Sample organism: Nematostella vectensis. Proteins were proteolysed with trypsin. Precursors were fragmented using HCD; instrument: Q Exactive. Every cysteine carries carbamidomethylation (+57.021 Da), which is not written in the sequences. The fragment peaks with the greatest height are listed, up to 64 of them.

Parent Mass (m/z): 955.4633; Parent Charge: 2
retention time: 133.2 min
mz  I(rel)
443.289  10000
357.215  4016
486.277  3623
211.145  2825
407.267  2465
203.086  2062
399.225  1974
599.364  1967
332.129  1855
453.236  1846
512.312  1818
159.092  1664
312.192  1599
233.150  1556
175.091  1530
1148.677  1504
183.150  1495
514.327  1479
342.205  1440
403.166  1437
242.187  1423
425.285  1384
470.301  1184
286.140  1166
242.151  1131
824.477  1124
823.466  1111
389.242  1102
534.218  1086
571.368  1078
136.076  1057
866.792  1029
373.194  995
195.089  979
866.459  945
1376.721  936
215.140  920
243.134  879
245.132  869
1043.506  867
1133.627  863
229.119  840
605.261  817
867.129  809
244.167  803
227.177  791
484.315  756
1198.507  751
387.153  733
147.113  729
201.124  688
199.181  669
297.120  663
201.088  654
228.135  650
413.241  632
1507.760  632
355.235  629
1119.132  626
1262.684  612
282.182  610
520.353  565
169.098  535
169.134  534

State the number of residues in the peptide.
Length: 17 residues.

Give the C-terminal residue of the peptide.
Phenylalanine (F).

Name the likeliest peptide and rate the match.
1. AMEAMNEGNLEEAIKLF: 0.99

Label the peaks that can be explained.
{"y3": 407.267, "y4": 520.353, "y10": 1133.627, "y11": 1262.684, "y12": 1376.721, "y13": 1507.760, "b2": 203.086, "b3": 332.129, "b4": 403.166, "a2": 175.091}